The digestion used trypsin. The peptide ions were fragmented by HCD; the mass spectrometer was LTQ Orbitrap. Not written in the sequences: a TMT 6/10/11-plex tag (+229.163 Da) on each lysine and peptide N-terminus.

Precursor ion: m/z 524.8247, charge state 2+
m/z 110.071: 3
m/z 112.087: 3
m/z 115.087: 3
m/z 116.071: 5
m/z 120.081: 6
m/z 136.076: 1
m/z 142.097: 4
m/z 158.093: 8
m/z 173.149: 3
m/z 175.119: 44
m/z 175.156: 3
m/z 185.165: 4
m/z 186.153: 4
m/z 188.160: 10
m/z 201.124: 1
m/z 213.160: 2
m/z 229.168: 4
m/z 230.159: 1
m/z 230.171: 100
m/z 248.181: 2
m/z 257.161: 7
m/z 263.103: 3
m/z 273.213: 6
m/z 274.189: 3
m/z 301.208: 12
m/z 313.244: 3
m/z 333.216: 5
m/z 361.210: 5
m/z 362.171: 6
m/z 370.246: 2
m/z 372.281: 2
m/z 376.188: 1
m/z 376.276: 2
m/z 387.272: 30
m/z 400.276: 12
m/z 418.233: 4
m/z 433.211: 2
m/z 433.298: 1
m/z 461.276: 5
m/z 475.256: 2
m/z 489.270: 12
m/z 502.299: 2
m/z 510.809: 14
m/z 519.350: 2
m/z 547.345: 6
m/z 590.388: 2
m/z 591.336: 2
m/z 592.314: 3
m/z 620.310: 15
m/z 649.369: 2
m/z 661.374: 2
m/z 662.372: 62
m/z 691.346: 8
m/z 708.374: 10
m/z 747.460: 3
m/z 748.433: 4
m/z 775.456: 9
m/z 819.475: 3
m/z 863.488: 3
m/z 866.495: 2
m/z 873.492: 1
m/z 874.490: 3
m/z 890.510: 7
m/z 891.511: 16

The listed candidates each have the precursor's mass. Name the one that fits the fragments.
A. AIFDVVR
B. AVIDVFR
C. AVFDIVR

C
Matches among the b and y ions: 5 for A, 5 for B and 11 for C.

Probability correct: 99%
Peak labels: intact tag 230.171, b4+ 662.372, y1+ 175.119, y3+ 387.272, b2+ 400.276, b1+ 301.208, b5+ 775.456, y1-NH3+ 158.093, y2-NH3+ 257.161, int(VFD) 362.171, a1+ 273.213, b3+ 547.345, Imm-F 120.081, int(IV-CO) 185.165, y6+ 748.433, y2+ 274.189, Imm-R-NH3 112.087, int(FD) 263.103, a5+ 747.460, a2+ 372.281, y5+ 649.369, int(IV) 213.160, a3+ 519.350, y3-NH3+ 370.246, y4+ 502.299, int(VFDI) 475.256, int(FDI) 376.188